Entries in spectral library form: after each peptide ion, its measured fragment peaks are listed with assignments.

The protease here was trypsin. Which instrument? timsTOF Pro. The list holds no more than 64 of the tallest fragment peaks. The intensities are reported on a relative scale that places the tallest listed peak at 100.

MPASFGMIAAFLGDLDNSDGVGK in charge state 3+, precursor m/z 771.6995
360.224/29% (y4)
364.221/13%
395.173/12%
396.226/9%
402.194/9%
427.725/10%
439.178/10%
453.709/55%
469.289/13%
488.249/15%
489.732/9%
490.226/14%
494.208/29%
504.225/9%
525.787/16%
534.235/10% (b5)
555.205/9%
557.212/9%
557.365/18%
569.797/9%
573.248/11% (b6-H2O)
575.277/9%
587.305/11%
591.259/21% (b6)
593.251/11%
599.277/13%
604.814/18%
605.313/27%
610.353/19%
632.277/10%
646.301/10%
676.325/19% (y7)
677.306/15%
703.899/11%
704.336/27% (y14 2+)
717.318/9%
722.301/48% (b7)
740.417/11%
741.372/10%
750.409/13%
775.385/21%
791.347/31% (y8)
795.311/9%
801.927/11%
808.399/10%
835.373/10%
835.395/9% (b8)
846.415/39%
855.428/13%
903.535/23%
906.415/37% (b9)
912.364/11%
952.544/9%
977.452/27% (b10)
978.466/29%
1019.454/18% (y10)
1040.461/13%
1058.463/14% (y11-H2O)
1076.483/100% (y11)
1124.520/19% (b11)
1125.538/11%
1189.574/27% (y12)
1370.322/15%
1433.675/15%
Confidence in the match: 99%

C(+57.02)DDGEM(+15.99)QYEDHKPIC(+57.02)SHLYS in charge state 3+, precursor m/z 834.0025
269.109/1% (y2)
276.062/2% (b2)
277.152/1%
391.089/2% (b3)
570.529/1%
577.154/2% (b5)
621.304/3% (y10 2+)
678.815/3% (y11 2+)
683.352/1%
704.641/2%
709.350/1%
724.185/2% (b6)
730.632/1%
734.344/1% (y12-H2O 2+)
762.767/2% (b12 2+)
763.269/2% (b12 2+ M+1)
778.985/1%
789.994/1%
814.003/2%
816.981/1%
821.334/1%
836.072/1%
871.410/1%
880.403/1% (y14-NH3 2+)
886.196/1%
889.414/1%
890.394/1%
911.404/1%
930.424/2%
962.917/3%
976.452/6% (y8)
1028.436/2%
1036.922/1%
1059.890/2% (b17 2+)
1060.439/1%
1104.964/1%
1161.981/1% (y19-NH3 2+)
1170.487/4% (y19 2+)
1171.978/1%
1175.977/1%
1442.506/2%
1485.682/4% (y12)
1526.533/4%
1648.733/4% (y13)
2005.869/2%
2051.864/2%
2090.791/3% (a17)
2091.885/4% (y17-H2O)
2101.771/4% (b17-NH3)
2110.904/7%
2118.792/8% (b17)
2119.452/2%
2120.798/4%
2160.938/2%
2203.890/6%
2213.857/5% (b18-H2O)
2224.920/11% (y18)
2231.869/25%
2231.878/8% (b18)
2376.921/4% (b19-H2O)
2394.945/18% (b19)
2435.984/7%
2481.970/30%
2499.983/100% (parent)
Confidence in the match: 99%

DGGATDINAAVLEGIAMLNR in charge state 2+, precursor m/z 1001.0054
289.163/3% (y2)
298.163/2%
380.150/2%
384.123/2%
384.150/4% (b5-H2O)
385.130/2%
402.157/2% (b5)
402.244/6% (y3)
470.225/3%
498.174/4%
517.188/17% (b6)
533.286/16% (y4)
584.259/6%
604.320/54% (y5)
612.262/16% (b7-H2O)
626.230/2%
630.271/30% (b7)
631.224/3%
643.296/3%
668.324/4%
717.403/8% (y6)
726.299/5% (b8-H2O)
740.365/2%
744.315/8% (b8)
744.340/2%
746.318/2%
756.385/2%
762.291/2%
774.427/45% (y7)
779.329/3%
798.331/9% (b9-NH3)
815.350/15% (b9)
816.377/2%
817.357/6%
828.375/2%
840.386/2%
851.344/2%
851.953/2%
868.382/3% (b10-H2O)
869.358/11% (b10-NH3)
869.410/2%
886.385/23% (b10)
903.471/28% (y8)
903.529/2%
906.470/2% (y18-NH3 2+)
967.431/11% (b11-H2O)
984.489/2%
985.455/41% (b11)
1016.552/54% (y9)
1098.534/5% (b12)
1115.628/22% (y10)
1138.398/2%
1186.665/12% (y11)
1187.654/4%
1188.667/7%
1257.696/4% (y12)
1258.698/4% (y12 M+1)
1285.603/3%
1371.743/17% (y13)
1397.694/2% (b15)
1485.842/2%
1600.796/2%
1982.971/29%
2000.999/100% (parent)
Confidence in the match: 99%